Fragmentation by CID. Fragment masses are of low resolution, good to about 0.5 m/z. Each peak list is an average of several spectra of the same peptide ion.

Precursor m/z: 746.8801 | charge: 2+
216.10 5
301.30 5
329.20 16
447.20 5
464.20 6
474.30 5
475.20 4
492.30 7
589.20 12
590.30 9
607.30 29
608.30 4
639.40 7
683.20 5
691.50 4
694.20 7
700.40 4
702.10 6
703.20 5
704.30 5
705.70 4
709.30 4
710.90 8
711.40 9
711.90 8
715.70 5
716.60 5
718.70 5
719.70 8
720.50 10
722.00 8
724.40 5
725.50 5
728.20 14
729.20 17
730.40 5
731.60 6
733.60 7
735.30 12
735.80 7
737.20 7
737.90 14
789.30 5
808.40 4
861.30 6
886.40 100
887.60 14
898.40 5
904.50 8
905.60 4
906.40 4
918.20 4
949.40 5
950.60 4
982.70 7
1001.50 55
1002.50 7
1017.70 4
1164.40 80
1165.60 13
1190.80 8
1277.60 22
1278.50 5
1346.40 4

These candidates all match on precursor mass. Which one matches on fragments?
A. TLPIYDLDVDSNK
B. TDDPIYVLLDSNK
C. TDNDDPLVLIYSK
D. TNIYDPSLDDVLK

Pick D, TNIYDPSLDDVLK. Ion matches (b and y): 5 for A, 2 for B, 2 for C and 16 for D.

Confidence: firm
Explained peaks:
* 886.40 = y8
* 1164.40 = y10
* 1001.50 = y9
* 607.30 = b5
* 1277.60 = y11
* 329.20 = b3
* 887.60 = y8 isotope
* 737.90 = precursor-H2O(2+)
* 1165.60 = y10 isotope
* 589.20 = y5 or b5-H2O
* 904.50 = b8
* 492.30 = b4
* 639.40 = y11(2+)
* 464.20 = a4
* 216.10 = b2
* 301.30 = a3
* 704.30 = b6
* 1278.50 = y11 isotope
* 789.30 = y7
* 608.30 = b5 isotope
* 905.60 = b8 isotope